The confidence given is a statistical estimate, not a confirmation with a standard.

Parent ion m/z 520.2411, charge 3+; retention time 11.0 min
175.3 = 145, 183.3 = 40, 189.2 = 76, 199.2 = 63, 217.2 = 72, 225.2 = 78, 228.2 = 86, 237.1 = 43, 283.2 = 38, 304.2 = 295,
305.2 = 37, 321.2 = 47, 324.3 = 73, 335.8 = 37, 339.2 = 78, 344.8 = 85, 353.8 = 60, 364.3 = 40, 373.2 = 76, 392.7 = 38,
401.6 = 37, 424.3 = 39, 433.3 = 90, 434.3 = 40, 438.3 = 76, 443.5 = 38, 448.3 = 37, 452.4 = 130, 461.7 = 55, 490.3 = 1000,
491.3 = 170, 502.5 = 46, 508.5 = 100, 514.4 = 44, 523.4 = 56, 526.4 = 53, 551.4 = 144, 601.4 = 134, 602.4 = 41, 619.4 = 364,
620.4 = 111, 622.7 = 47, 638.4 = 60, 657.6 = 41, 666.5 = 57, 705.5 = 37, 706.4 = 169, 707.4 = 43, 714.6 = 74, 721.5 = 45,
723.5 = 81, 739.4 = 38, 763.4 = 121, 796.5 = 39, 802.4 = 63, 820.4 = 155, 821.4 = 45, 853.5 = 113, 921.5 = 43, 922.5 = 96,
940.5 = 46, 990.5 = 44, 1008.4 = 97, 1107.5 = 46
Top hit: LNSHVSTGGSEGEER, 99%
Precursor mass error: -0.3 ppm | Protein's organism: Methylorubrum extorquens | Neutral mass: 1557.701 Da | Residues whose order the peaks leave open: S3-H4
Labelled peaks: 175.3 [y1 +R], 304.2 [y2 +E], 433.3 [y3 +E], 217.2 [y3²⁺], 490.3 [y4 +G], 619.4 [y5 +E], 706.4 [y6 +S], 353.8 [y6²⁺], 763.4 [y7 +G], 820.4 [y8 +G], 921.5 [y9 +T], 1008.4 [y10 +S], 1107.5 [y11 +V], 666.5 [y13²⁺ +SH], 723.5 [y14²⁺ +N], 228.2 [b2 +LN], 551.4 [b5 +SHV], 638.4 [b6 +S], 739.4 [b7 +T], 796.5 [b8 +G], 853.5 [b9 +G], 940.5 [b10 +S], 601.4 [y5-H2O], 802.4 [y8-H2O], 990.5 [y10-H2O], 922.5 [b10-H2O], 424.3 [a4], 523.4 [a5], 452.4 [b4 or y9-H2O²⁺], 491.3 [y4 isotope], 707.4 [y6 isotope], 821.4 [y8 isotope]

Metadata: Sample from Methylorubrum extorquens PA1. Sample details: strain: PA1; material: bacterial cells; setting: in planta (Arabidopsis thaliana phyllosphere). Proteolysis: trypsin. The fragmentation method was HCD, and the measurements were made on Orbitrap Fusion. Low-resolution MS/MS; allow 0.5 m/z on fragment masses.